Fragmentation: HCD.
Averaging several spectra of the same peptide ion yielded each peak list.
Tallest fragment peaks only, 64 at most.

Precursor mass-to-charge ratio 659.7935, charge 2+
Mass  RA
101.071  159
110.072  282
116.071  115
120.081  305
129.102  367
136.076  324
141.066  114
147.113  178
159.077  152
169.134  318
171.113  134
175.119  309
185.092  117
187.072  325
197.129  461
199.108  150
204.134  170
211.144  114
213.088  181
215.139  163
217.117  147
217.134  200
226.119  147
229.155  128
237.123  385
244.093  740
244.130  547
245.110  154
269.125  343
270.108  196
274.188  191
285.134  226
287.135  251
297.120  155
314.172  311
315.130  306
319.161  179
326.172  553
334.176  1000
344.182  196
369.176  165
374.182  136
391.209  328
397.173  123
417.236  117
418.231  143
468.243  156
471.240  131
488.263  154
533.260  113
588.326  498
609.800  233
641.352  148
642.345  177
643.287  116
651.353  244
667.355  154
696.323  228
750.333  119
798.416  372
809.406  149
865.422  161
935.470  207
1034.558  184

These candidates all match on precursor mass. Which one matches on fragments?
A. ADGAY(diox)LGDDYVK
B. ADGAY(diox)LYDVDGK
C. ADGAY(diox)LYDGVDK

B
b and y ions that find a matching peak: 6 for A, 10 for B and 8 for C.

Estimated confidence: 99%
Peak identities:
244.093  b3
129.102  y1-H2O
187.072  b2
136.076  immonium Y
315.130  b4
287.135  a4
696.323  y6
319.161  y3
147.113  y1
204.134  y2
297.120  b4-H2O
159.077  a2
809.406  y7
418.231  y4
533.260  y5